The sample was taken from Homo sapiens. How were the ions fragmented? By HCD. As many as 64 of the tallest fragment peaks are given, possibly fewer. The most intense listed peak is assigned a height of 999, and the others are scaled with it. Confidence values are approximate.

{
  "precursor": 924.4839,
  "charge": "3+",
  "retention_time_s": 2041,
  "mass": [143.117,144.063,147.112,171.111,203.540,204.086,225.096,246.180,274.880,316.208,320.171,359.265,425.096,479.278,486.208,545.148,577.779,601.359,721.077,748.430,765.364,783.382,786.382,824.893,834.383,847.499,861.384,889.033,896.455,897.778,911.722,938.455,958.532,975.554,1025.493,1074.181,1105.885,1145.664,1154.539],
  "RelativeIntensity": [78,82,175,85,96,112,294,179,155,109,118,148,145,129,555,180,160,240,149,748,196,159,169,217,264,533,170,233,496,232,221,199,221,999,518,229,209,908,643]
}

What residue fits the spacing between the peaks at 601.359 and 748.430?
Observed difference: 147.071. Matching residue: phenylalanine (F). Residue mass: 147.068.

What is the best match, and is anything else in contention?
SHFNPLSLEELGSNTGIQVFNQIVK
Confidence: near certain
Alternative assignments: nothing close

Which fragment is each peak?
y1 +K = 147.112, y2 +V = 246.180, y3 +I = 359.265, y5 +NQ = 601.359, y6 +F = 748.430, y7 +V = 847.499, y8 +Q = 975.554, y10 +GI = 1145.664, b2 +SH = 225.096, b4 +FN = 486.208, b7 +PLS = 783.382, b8 +L = 896.455, b9 +E = 1025.493, b10 +E = 1154.539, b10++ = 577.779, y8-NH3 = 958.532, b7-H2O = 765.364, int LG-CO = 143.117, int LG = 171.111

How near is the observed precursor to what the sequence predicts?
That is an error of +0.3 ppm, since the calculated m/z is 924.4836.

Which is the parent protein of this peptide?
Glia-derived nexin (SERPINE2, P07093), residues 20 to 44.

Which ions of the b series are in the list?
b2, b4, b7, b8, b9 and b10.

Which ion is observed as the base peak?
m/z 975.554 is y8: the last 8 residues (QVFNQIVK), charge 1+.